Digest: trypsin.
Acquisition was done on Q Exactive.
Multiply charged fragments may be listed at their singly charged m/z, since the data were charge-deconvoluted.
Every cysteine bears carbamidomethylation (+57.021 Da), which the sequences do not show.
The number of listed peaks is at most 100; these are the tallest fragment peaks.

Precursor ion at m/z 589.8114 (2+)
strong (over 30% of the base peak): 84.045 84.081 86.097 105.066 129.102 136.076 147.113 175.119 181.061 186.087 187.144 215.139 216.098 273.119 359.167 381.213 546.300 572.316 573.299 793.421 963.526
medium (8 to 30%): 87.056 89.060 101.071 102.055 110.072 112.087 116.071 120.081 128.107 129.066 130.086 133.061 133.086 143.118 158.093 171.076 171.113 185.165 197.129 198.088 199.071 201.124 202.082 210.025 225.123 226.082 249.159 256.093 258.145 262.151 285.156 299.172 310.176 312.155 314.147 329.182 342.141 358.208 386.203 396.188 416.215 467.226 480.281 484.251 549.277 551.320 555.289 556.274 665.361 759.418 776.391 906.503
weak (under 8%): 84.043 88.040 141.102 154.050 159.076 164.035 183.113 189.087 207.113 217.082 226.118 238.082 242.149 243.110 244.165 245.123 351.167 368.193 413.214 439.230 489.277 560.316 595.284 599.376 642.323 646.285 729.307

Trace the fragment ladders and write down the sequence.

Neutral mass 1177.608 Da (precursor m/z 589.8114, 2+).

y ions: C-terminus first, starting mass water plus a proton (19.018):
y1 147.113: +128.095 = K
y2 310.176: +163.063 = Y
y3 381.213: +71.037 = A
y4 480.281: +99.068 = V
y5 551.320: +71.039 = A
y6 665.361: +114.041 = N
y7 793.421: +128.060 = Q
y8 906.503: +113.082 = L/I
y9 963.526: +57.023 = G
Intact peptide (MH+) less the final y ion: 215.09 = a gap (could be N + T, or Q + S, in either order)

b series, reading in from the N-terminus, initial value a proton (1.007):
b2 216.098: +215.091 = a gap (could be N + T, or Q + S, in either order)
b3 273.119: +57.021 = G
b4 386.203: +113.084 = L/I

Sequence with mass gaps: (215.091 Da)GLQNAVAYK. Each L may be isoleucine.

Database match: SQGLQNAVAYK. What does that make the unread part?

215.091 Da is SQ, whose residues add up to 215.091.
The peptide's calculated mass is 1177.609 Da.

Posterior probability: 99%
Fragment annotation:
84.05,Q-NH3 immonium
84.08,K-NH3 immonium
86.10,L/I immonium
87.06,N immonium
101.07,Q immonium
129.10,y1-H2O
130.09,y1-NH3
136.08,Y immonium
147.11,y1
198.09,b2-H2O
199.07,b2-NH3
216.10,b2
242.15,int AVA
245.12,a3
256.09,b3-NH3
273.12,b3
285.16,int NAV
299.17,int QGL
310.18,y2
314.15,int QNA
358.21,a4
368.19,b4-H2O
381.21,y3
386.20,b4
413.21,int GLQN
480.28,y4
546.30,y10(2+)
551.32,y5
665.36,y6
776.39,y7-NH3
793.42,y7
906.50,y8
963.53,y9